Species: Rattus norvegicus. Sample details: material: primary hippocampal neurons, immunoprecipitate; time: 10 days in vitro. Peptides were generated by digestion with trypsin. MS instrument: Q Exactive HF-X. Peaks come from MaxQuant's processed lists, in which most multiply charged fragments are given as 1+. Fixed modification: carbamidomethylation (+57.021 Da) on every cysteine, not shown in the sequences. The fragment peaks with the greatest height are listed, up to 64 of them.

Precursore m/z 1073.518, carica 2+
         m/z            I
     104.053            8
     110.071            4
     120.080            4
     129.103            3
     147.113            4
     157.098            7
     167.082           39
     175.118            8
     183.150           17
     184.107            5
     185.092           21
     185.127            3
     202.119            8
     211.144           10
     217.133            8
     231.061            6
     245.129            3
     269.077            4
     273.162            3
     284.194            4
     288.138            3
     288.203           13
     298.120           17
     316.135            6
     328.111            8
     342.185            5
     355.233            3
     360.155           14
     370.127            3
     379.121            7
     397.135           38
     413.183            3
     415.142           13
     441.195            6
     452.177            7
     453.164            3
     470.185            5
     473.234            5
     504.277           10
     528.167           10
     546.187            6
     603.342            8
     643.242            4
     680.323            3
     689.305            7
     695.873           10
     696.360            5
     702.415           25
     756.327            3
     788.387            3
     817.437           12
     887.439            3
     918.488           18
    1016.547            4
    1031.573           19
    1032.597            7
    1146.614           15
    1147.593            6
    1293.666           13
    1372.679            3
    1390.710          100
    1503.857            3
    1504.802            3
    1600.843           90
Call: DDPSMPLPFDLTDVVSEIR
Probability: 0.99
Monoisotopic mass: 2145.0300 Da
Source protein: Alpha-ketoglutarate-dependent dioxygenase FTO (Fto, Q2A121)
Residues: 476-494
Protein's organism: Rattus norvegicus
Measured neutral mass: 2145.021 Da
Residues the ladder does not order: S16-E17
Fragment assignments: 1390.710 [y12+]; 1600.843 [y14+]; 167.082 [internal PS-H2O]; 397.135 [b4-H2O+]; 702.415 [y6+]; 185.092 [internal PS]; 1031.573 [y9+]; 918.488 [y8+]; 183.150 [internal PL-CO]; 298.120 [internal PSM-H2O]; 1146.614 [y10+]; 360.155 [internal PFD]; 288.203 [y2+]; 415.142 [b4+]; 1293.666 [y11+]; 817.437 [y7+]; 504.277 [y4+]; 211.144 [internal PL]; 695.873 [y12++]; 528.167 [b5-H2O+]; 217.133 [internal PF-CO]; 328.111 [b3+]; 603.342 [y5+]; 175.118 [y1+]; 104.053 [immonium M]; 157.098 [internal PS-CO]; 231.061 [b2+]; 316.135 [internal PSM]; 546.187 [b5+]; 342.185 [internal MPL]; 120.080 [immonium F]; 643.242 [b6+]; 245.129 [internal PF]; 413.183 [internal PSMP]; 756.327 [b7+]